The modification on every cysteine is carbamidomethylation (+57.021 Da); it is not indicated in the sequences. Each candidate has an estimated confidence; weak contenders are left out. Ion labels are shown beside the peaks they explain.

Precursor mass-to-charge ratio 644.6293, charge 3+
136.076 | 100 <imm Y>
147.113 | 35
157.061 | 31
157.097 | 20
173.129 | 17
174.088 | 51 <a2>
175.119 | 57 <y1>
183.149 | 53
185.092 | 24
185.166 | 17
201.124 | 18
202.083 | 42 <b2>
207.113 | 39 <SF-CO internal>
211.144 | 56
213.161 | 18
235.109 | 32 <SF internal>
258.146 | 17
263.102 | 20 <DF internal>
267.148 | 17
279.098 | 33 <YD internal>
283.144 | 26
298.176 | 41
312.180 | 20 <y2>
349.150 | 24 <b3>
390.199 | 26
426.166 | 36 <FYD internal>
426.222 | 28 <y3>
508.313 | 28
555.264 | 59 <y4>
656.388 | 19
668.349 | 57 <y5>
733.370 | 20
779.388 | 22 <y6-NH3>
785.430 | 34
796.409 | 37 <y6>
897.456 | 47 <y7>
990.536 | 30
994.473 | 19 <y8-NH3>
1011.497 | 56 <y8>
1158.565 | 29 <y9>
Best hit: NSFYDFFNTQIENHR (prob. 0.99)
Precursor error: +3.2 ppm
Matched intensity: 60%
Backbone bonds with an ion: 11 of 14
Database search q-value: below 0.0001
Protein's organism: Caenorhabditis elegans
Observed mass: 1930.866 Da

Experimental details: The study's record names Caenorhabditis elegans and Homo sapiens. Enzymatic digestion was performed using trypsin. These are HCD spectra acquired on Q Exactive HF.